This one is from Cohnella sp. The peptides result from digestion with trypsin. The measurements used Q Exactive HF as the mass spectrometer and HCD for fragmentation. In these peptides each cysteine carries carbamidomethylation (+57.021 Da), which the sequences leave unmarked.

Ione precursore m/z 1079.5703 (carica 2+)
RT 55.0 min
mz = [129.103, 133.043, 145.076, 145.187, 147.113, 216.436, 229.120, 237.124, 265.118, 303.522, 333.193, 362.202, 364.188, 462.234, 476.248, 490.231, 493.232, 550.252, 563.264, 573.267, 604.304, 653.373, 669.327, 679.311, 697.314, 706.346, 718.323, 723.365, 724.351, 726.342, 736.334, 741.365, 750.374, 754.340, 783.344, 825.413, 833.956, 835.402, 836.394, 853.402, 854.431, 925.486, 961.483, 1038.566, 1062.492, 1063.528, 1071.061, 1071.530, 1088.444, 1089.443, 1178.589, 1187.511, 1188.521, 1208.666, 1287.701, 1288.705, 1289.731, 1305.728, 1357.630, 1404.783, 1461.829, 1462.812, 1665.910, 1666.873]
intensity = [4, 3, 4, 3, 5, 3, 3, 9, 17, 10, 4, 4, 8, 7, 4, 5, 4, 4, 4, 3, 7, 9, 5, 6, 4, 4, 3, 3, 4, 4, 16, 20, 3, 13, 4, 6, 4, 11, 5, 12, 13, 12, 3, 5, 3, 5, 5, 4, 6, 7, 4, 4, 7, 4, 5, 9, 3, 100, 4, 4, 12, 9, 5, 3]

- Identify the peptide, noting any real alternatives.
  TYVEGFGVPGLIAIHQNGTGK [0.99]

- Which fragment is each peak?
  129.103,y1-H2O
147.113,y1
229.120,VE internal
237.124,a2
265.118,b2
362.202,y4
364.188,b3
476.248,y5
493.232,b4
550.252,b5
604.304,y6
653.373,y13^2
669.327,a6
679.311,b6-H2O
697.314,b6
726.342,a7
736.334,b7-H2O
741.365,y7
754.340,b7
825.413,a8
835.402,b8-H2O
853.402,b8
925.486,y9
1038.566,y10
1071.061,parent-NH3^2
1208.666,y12
1287.701,y13-H2O
1288.705,y13-NH3
1305.728,y13
1404.783,y14
1461.829,y15
1665.910,y17

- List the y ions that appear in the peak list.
  y1, y4, y5, y6, y7, y9, y10, y12, y13, y14, y15 and y17.